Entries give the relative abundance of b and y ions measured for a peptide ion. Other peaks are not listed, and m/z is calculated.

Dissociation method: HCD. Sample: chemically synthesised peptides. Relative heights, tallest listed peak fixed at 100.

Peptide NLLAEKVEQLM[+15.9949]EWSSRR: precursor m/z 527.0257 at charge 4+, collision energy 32
169.100(6) = y(4)+++
175.119(14) = y(1)+
228.134(41) = b(2)+
341.218(13) = b(3)+
346.185(11) = y(5)++
484.224(7) = y(7)++
522.268(25) = y(12)+++
540.766(7) = y(8)++
565.282(14) = y(13)+++
588.961(90) = y(14)+++
604.796(13) = y(9)++
626.656(100) = y(15)+++
643.345(3) = b(11)++
664.351(11) = y(16)+++
669.317(36) = y(10)++
691.363(3) = y(5)+
718.851(59) = y(11)++
782.899(29) = y(12)++
847.420(24) = y(13)++
882.939(17) = y(14)++
887.938(8) = b(15)++
939.481(4) = y(15)++

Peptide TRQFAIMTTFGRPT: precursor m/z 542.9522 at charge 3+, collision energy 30
120.066(17) = y(1)+
217.118(8) = y(2)+
258.156(2) = b(2)+
267.145(2) = b(4)++
289.158(8) = y(5)++
302.664(12) = b(5)++
339.682(4) = y(6)++
373.219(1) = y(3)+
386.215(4) = b(3)+
390.206(2) = y(7)++
424.726(4) = b(7)++
430.241(60) = y(4)+
455.726(1) = y(8)++
475.250(2) = b(8)++
533.283(15) = b(4)+
577.309(75) = y(5)+
599.308(2) = b(10)++
604.320(69) = b(5)+
678.357(57) = y(6)+
705.869(6) = b(12)++
717.404(100) = b(6)+
779.405(56) = y(7)+
848.445(28) = b(7)+
910.445(20) = y(8)+
949.492(6) = b(8)+
1023.529(2) = y(9)+
1050.540(3) = b(9)+

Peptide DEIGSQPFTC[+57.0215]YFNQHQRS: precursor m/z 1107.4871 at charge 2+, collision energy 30
245.077(64) = b(2)+
262.151(11) = y(2)+
358.161(24) = b(3)+
390.210(24) = y(3)+
415.182(21) = b(4)+
502.214(9) = b(5)+
527.268(24) = y(4)+
630.273(7) = b(6)+
655.327(16) = y(5)+
670.794(6) = y(10)++
769.370(22) = y(6)+
792.854(35) = y(12)++
856.884(5) = y(13)++
900.400(6) = y(14)++
916.438(24) = y(7)+
1079.502(18) = y(8)+
1239.532(25) = y(9)+
1340.580(28) = y(10)+
1487.648(11) = y(11)+
1584.701(100) = y(12)+

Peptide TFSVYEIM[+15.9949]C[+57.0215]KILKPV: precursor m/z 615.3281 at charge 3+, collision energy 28
215.139(100) = y(2)+
249.123(36) = b(2)+
336.155(10) = b(3)+
343.234(13) = y(3)+
456.318(5) = y(4)+
502.785(11) = y(8)++
559.327(15) = y(9)++
569.402(2) = y(5)+
623.849(10) = y(10)++
705.380(25) = y(11)++
754.914(8) = y(12)++
798.430(35) = y(13)++
1004.563(7) = y(8)+

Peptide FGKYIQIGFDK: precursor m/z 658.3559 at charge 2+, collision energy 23
147.113(100) = y(1)+
262.140(35) = y(2)+
333.192(38) = b(3)+
409.208(9) = y(3)+
466.230(52) = y(4)+
496.255(43) = b(4)+
556.311(75) = y(9)++
579.314(39) = y(5)+
584.822(38) = y(10)++
609.340(45) = b(5)+
707.372(48) = y(6)+
820.456(51) = y(7)+
850.482(30) = b(7)+
983.520(100) = y(8)+
1054.572(29) = b(9)+

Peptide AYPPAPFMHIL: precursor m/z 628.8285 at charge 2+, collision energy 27
132.102(1) = y(1)+
235.108(3) = b(2)+
245.186(3) = y(2)+
332.160(1) = b(3)+
379.207(1) = y(6)++
382.245(1) = y(3)+
463.252(4) = y(8)++
511.778(100) = y(9)++
757.407(3) = y(6)+
828.444(1) = y(7)+
925.496(9) = y(8)+
1022.549(9) = y(9)+